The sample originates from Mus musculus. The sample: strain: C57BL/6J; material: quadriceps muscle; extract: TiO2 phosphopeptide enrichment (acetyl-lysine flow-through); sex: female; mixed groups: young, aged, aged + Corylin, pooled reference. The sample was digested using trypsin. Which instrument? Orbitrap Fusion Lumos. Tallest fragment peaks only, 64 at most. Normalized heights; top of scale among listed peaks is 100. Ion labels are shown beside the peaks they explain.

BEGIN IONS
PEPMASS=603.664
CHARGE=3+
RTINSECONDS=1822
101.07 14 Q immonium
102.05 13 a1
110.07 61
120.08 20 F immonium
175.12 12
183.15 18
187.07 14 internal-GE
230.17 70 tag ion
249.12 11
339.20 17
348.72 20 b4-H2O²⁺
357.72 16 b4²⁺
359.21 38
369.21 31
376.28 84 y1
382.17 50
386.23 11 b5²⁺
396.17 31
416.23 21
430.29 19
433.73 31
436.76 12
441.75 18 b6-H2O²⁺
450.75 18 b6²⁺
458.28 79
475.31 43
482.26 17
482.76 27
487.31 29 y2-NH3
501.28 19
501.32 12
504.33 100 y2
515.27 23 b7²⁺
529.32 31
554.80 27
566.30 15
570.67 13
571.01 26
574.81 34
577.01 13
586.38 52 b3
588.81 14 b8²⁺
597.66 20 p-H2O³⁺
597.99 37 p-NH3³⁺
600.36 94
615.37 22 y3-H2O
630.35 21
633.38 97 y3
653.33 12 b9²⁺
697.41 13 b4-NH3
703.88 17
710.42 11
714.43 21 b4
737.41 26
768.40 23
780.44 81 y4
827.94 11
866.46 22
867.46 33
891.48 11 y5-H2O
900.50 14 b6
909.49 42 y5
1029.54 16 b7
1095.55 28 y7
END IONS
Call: EVK[TMT6plex]QGEEFEQK[TMT6plex]
Posterior probability: 99%
Modified residues: a TMT 6/10/11-plex tag on K3 and a TMT 6/10/11-plex tag on K11 | Calculated mass: 1807.9722 Da | Explained intensity: 49% | Cleavages seen: 8 of 10 | Protein match: Adenylate kinase isoenzyme 1 (Ak1, Q9R0Y5) | Species: Mus musculus | Observed mass: 1807.970 Da | Residues whose order the peaks leave open: E1-K3